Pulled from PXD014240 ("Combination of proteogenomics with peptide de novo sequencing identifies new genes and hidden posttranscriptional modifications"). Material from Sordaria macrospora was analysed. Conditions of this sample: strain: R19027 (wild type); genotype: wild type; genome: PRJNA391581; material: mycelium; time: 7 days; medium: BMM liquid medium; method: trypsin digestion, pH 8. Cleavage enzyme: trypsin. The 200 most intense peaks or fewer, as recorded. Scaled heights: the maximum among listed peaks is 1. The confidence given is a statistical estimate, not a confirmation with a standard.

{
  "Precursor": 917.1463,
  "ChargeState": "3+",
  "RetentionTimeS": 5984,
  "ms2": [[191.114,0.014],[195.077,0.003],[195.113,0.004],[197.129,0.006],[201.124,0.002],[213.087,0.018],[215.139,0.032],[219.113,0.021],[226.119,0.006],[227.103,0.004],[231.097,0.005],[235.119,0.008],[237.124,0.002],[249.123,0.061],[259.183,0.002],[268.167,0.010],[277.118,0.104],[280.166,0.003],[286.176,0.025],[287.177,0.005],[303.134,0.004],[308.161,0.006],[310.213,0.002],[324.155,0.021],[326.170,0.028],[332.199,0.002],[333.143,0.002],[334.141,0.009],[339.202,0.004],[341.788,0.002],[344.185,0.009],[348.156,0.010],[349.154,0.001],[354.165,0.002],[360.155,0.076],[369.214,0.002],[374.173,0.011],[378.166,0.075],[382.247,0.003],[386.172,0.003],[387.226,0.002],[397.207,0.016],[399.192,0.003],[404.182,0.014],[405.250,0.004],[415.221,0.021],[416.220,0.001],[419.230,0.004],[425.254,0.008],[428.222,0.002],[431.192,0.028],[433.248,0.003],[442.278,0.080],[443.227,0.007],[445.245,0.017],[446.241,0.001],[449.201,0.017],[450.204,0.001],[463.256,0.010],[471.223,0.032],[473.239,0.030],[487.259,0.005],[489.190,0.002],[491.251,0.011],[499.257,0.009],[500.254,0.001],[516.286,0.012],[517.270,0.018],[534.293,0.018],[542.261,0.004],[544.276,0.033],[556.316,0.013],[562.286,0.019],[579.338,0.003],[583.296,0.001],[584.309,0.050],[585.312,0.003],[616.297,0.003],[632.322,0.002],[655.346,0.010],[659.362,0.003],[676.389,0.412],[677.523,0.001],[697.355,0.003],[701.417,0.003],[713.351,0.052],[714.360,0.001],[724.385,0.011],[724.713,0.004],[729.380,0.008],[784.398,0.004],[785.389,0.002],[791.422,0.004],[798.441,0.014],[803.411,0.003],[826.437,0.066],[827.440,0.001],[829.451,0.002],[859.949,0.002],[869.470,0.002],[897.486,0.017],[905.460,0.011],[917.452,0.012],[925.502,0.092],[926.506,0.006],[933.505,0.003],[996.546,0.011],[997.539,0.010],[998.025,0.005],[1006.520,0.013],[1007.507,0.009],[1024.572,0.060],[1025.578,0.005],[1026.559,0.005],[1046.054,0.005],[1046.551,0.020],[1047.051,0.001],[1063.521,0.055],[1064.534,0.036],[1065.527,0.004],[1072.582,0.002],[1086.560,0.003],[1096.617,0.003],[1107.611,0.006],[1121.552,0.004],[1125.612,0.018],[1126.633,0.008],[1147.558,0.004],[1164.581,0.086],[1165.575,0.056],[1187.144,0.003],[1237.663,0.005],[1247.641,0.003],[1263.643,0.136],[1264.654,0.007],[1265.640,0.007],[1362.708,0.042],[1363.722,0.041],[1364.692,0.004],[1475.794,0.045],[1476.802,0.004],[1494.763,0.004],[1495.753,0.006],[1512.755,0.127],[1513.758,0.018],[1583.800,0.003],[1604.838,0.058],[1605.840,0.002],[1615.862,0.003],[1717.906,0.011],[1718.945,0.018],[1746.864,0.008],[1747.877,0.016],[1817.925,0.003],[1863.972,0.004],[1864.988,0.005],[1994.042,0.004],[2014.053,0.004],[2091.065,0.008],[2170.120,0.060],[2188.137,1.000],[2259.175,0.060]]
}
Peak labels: 442.278 y4, 579.338 y5, 676.389 y6, 791.422 y7, 905.460 y8, 1063.521 y10, 1164.581 y11, 1263.643 y12, 632.322 y12++, 1362.708 y13, 1475.794 y14, 1604.838 y15, 1994.042 y18, 1046.054 y19++, 2188.137 y20, 2259.175 y21, 277.118 b2, 378.166 b3, 491.251 b4, 562.286 b5, 425.254 y4-NH3, 659.362 y6-NH3, 1147.558 y11-NH3, 2170.120 y20-H2O, 360.155 b3-H2O, 473.239 b4-H2O, 544.276 b5-H2O, 249.123 a2, 463.256 a4, 534.293 a5, 195.113 PP internal, 197.129 TL-H2O internal, 201.124 VT internal, 213.087 DP internal, 215.139 TL internal, 227.103 PE internal, 231.097 ET internal, 235.119 PH internal, 268.167 PGL internal, 286.176 TLA internal, 324.155 PPE internal, 374.173 PEF internal, 415.221 ETLA internal, 471.223 PPEF internal, 584.309 PPEFI internal, 616.297 PEFIE internal, 713.351 PPEFIE internal, 729.380 PEFIEL internal, 287.177 TLA internal 13C, 416.220 ETLA internal 13C, 585.312 PPEFI internal 13C, 714.360 PPEFIE internal 13C, 1165.575 y11 13C, 1264.654 y12 13C, 1363.722 y13 13C, 1476.802 y14 13C, 1605.840 y15 13C
Top hit: FETLAPPEFIELVVTGTNDPHPGLR, 99%
Mods: none
Mass error: +1.7 ppm
Matched intensity: 74%
Backbone bonds with an ion: 17 of 24
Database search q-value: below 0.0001
Species: Sordaria macrospora
Order not fixed by the main ion series: F1-E2, E8-I10, G16-T17, P22-R25